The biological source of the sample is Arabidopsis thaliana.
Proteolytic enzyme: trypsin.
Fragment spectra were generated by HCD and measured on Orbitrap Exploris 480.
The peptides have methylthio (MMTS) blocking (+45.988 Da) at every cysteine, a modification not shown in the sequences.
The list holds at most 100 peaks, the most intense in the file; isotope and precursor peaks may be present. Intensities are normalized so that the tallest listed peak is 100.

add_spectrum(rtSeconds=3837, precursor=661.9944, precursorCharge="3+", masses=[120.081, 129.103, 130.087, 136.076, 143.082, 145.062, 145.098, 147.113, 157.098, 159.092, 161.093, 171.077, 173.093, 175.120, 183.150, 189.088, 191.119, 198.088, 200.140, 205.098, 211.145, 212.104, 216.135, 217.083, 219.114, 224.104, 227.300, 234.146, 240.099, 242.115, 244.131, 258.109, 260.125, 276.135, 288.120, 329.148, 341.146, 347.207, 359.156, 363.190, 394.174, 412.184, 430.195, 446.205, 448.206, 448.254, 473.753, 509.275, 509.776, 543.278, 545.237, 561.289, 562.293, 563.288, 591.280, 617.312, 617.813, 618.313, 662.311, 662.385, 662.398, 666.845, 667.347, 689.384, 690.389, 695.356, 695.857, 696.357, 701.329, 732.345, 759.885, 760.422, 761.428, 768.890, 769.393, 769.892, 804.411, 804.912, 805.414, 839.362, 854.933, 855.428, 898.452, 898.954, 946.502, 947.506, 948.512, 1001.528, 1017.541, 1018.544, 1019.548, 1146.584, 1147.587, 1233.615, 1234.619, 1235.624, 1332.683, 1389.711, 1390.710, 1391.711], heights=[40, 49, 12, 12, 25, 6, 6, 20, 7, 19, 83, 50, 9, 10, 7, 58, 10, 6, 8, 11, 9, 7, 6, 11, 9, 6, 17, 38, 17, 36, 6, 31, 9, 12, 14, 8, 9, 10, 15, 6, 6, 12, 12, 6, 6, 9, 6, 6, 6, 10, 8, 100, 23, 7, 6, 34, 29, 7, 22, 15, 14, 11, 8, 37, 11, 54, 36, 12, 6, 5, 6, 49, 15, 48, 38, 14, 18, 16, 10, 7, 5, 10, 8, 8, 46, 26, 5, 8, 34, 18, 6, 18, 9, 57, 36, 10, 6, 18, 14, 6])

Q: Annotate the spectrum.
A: 147.113: y1 | 234.146: y2 | 363.190: y3 | 561.289: y5 | 689.384: y6 | 760.422: y7 | 946.502: y8 | 473.753: y8^2 | 1017.541: y9 | 509.275: y9^2 | 1146.584: y10 | 1233.615: y11 | 617.312: y11^2 | 1332.683: y12 | 666.845: y12^2 | 1389.711: y13 | 695.356: y13^2 | 768.890: y14^2 | 804.411: y15^2 | 854.933: y16^2 | 898.452: y17^2 | 189.088: b2 | 448.206: b5 | 129.103: y1-H2O | 130.087: y1-NH3 | 216.135: y2-H2O | 173.093: y3-H2O^2 | 543.278: y5-H2O | 759.885: y14-H2O^2 | 171.077: b2-H2O | 258.109: b3-H2O | 359.156: b4-H2O | 430.195: b5-H2O | 161.093: a2 | 157.098: internal-GV | 191.119: internal-AF-CO | 200.140: internal-AK | 205.098: internal-FG | 217.083: internal-SE | 219.114: internal-AF | 242.115: internal-STA-H2O | 244.131: internal-GVS | 260.125: internal-STA | 276.135: internal-AFG | 288.120: internal-SEA | 120.081: F immonium | 159.092: W immonium | 509.776: y9^2 M+1 | 562.293: y5 M+1 | 617.813: y11^2 M+1 | 618.313: y11^2 M+2 | 667.347: y12^2 M+1 | 690.389: y6 M+1 | 695.857: y13^2 M+1 | 696.357: y13^2 M+2 | 761.428: y7 M+1 | 769.393: y14^2 M+1 | 769.892: y14^2 M+2 | 804.912: y15^2 M+1 | 805.414: y15^2 M+2 | 855.428: y16^2 M+1 | 898.954: y17^2 M+1 | 947.506: y8 M+1 | 948.512: y8 M+2 | 1018.544: y9 M+1 | 1019.548: y9 M+2 | 1147.587: y10 M+1 | 1234.619: y11 M+1 | 1235.624: y11 M+2 | 1390.710: y13 M+1 | 1391.711: y13 M+2

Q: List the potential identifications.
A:
1) TSSTAFGVSEAWAKPTESK, probability 0.99

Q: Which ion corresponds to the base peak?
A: Peak at m/z 561.289, assigned y5: the last 5 residues (PTESK), charge 1+.

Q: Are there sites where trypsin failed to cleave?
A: There are none.

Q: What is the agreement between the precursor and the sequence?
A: The m/z calculates to 661.9935, so the error is +1.4 ppm.